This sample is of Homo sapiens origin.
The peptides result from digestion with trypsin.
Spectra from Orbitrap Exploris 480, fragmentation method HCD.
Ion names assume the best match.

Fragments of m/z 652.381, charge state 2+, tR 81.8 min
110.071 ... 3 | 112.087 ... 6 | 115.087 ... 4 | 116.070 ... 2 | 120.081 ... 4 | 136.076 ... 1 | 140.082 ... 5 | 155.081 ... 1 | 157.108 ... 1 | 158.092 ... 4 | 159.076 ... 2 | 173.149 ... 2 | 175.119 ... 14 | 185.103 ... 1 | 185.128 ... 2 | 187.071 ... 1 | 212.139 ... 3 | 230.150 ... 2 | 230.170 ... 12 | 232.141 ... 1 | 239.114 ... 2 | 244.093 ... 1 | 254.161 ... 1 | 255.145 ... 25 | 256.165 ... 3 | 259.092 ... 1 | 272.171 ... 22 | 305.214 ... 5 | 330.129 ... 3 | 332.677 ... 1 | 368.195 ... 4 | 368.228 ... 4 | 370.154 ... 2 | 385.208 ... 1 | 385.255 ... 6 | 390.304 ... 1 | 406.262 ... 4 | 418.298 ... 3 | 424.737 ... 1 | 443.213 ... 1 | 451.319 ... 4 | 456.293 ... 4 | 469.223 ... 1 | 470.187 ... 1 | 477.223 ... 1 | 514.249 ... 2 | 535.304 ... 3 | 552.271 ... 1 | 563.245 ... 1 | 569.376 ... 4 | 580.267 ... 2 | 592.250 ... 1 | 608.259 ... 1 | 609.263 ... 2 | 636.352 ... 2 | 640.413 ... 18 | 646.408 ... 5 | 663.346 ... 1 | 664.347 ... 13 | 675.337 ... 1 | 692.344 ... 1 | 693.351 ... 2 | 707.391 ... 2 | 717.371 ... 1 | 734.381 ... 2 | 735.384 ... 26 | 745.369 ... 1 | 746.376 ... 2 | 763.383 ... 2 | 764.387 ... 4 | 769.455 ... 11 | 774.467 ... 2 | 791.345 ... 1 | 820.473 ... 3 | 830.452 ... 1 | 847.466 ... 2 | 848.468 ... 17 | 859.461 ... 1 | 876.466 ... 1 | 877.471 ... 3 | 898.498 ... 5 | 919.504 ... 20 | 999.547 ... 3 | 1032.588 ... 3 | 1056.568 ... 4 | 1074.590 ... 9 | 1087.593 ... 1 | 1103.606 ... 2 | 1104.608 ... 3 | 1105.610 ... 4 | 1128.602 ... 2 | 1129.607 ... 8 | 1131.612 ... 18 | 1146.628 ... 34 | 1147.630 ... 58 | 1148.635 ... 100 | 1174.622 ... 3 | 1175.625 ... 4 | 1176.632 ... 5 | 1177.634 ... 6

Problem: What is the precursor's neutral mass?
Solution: The expression (m/z − 1.00728) × 2 evaluates to 1302.747 Da.

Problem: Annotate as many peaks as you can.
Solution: 112.087 (immonium R-NH3), 157.108 (y1-H2O+), 158.092 (y1-NH3+), 175.119 (y1+), 254.161 (y2-H2O+), 255.145 (y2-NH3+), 256.165 (internal-ALA), 272.171 (y2+), 305.214 (intact tag), 330.129 (internal-EEA), 368.228 (y3-NH3+), 385.208 (internal-EALA), 385.255 (y3+), 406.262 (b1+), 443.213 (internal-EEAL), 456.293 (y4+), 535.304 (b2+), 569.376 (y5+), 636.352 (a3+), 640.413 (y6+), 664.347 (b3+), 707.391 (a4+), 717.371 (b4-H2O+), 735.384 (b4+), 769.455 (y7+), 820.473 (a5+), 830.452 (b5-H2O+), 848.468 (b5+), 898.498 (y8+), 919.504 (b6+), 1032.588 (b7+)

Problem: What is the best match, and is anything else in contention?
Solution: [+304.2071]-TEEALALPR [99%]